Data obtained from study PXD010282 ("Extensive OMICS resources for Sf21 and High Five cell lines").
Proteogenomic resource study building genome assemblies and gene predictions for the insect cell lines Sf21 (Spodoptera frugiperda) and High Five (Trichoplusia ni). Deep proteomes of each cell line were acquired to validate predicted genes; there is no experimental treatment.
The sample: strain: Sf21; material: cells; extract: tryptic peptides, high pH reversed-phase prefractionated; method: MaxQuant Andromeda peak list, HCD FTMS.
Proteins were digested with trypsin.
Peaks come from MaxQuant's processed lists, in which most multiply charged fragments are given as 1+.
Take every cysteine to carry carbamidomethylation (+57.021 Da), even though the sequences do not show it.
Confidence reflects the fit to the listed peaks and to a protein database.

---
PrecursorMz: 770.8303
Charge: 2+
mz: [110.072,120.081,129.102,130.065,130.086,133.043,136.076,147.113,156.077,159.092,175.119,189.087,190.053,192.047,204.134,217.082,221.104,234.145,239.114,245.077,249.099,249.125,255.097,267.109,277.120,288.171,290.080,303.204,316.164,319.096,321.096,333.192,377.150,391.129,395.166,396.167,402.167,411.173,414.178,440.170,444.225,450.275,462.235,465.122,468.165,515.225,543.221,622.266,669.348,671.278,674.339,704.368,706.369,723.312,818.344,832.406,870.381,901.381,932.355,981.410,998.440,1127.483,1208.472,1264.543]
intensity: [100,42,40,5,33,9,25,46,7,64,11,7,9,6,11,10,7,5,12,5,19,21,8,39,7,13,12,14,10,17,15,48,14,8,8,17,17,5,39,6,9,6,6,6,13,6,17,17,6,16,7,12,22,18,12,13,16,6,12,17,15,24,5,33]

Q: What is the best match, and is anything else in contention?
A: {"FEHEQFTCEWK": "99%"}

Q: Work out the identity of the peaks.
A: {"147.113": "y1 +K", "333.192": "y2 +W", "462.235": "y3 +E", "622.266": "y4 +C", "723.312": "y5 +T", "870.381": "y6 +F", "998.440": "y7 +Q", "1127.483": "y8 +E", "1264.543": "y9 +H", "277.120": "b2 +FE", "414.178": "b3 +H", "543.221": "b4 +E", "671.278": "b5 +Q", "818.344": "b6 +F", "1208.472": "b9 +TCE", "129.102": "y1-H2O", "130.086": "y1-NH3", "316.164": "y2-NH3", "444.225": "y3-H2O", "981.410": "y7-NH3", "396.167": "b3-H2O", "901.381": "b7-H2O", "249.125": "a2", "515.225": "a4", "239.114": "int. EH-CO", "249.099": "int. EH-H2O", "267.109": "int. EH", "290.080": "int. CE", "391.129": "int. TCE", "395.166": "int. HEQ", "110.072": "imm. H", "120.081": "imm. F", "133.043": "imm. C(cam)", "159.092": "imm. W"}

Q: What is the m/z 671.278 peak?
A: Ion b5 is the peak at m/z 671.278: the first 5 residues (FEHEQ), charge 1+.

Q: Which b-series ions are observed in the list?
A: b2, b3, b4, b5, b6 and b9.

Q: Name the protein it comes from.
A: DNA ligase (LOC118277500, A0A9R0DSC9, Spodoptera frugiperda), residues 523 to 533.